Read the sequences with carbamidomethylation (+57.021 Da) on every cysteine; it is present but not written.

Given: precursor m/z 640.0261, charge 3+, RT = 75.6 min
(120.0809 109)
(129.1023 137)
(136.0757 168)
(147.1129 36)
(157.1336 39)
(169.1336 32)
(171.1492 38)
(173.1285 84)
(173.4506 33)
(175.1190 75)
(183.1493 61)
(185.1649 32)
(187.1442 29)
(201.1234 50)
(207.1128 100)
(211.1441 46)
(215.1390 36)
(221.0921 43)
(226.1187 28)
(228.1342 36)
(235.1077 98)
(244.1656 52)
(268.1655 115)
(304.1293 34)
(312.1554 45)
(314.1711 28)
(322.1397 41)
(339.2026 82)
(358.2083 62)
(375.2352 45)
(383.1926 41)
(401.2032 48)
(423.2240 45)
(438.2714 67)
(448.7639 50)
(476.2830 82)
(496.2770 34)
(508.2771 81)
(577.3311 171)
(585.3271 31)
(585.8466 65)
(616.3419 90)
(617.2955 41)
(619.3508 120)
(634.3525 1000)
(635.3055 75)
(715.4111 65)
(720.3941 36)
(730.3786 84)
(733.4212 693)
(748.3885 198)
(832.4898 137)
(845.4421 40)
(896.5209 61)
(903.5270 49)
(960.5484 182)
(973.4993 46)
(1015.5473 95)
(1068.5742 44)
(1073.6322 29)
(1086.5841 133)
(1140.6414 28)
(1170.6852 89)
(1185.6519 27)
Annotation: 175.1190 = y1+, 375.2352 = y3+, 476.2830 = y4+, 577.3311 = y5+, 634.3525 = y6+, 733.4212 = y7+, 832.4898 = y8+, 903.5270 = y9+, 960.5484 = y10+, 1073.6322 = y11+, 1170.6852 = y12+, 585.8466 = y12++, 235.1077 = b2+, 322.1397 = b3+, 635.3055 = b6+, 748.3885 = b7+, 845.4421 = b8+, 1015.5473 = b10+, 1086.5841 = b11+, 1185.6519 = b12+, 358.2083 = y3-NH3+, 616.3419 = y6-H2O+, 715.4111 = y7-H2O+, 304.1293 = b3-H2O+, 617.2955 = b6-H2O+, 730.3786 = b7-H2O+, 1068.5742 = b11-H2O+, 207.1128 = a2+, 720.3941 = a7+, 173.1285 = int(SL-CO), 183.1493 = int(LP-CO), 201.1234 = int(SL), 211.1441 = int(LP), 228.1342 = int(GAV), 268.1655 = int(PLG), 314.1711 = int(LEA), 339.2026 = int(PLGA), 401.2032 = int(ASLE), 438.2714 = int(PLGAV), 136.0757 = imm Y
Assignment: YASLEALPLGAVVGTTSLR (99%)
Elemental formula: C86H144N22O27 | Theoretical neutral mass: 1917.0571 Da | Precursor mass error: -0.3 ppm | Intensity explained: 79% | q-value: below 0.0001 | From protein: Porphobilinogen deaminase (hemC, A0AA86ANS8) | Position in protein: 111-129 | Organism: Sulfurospirillum multivorans

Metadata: Organisms in this study: Sulfurospirillum multivorans and Sulfurospirillum cavolei NBRC 109482. Sample conditions: material: cells; extract: crude extract, short SDS gel cleanup. Enzyme: trypsin. Fragmentation by HCD; spectra measured on Orbitrap Fusion.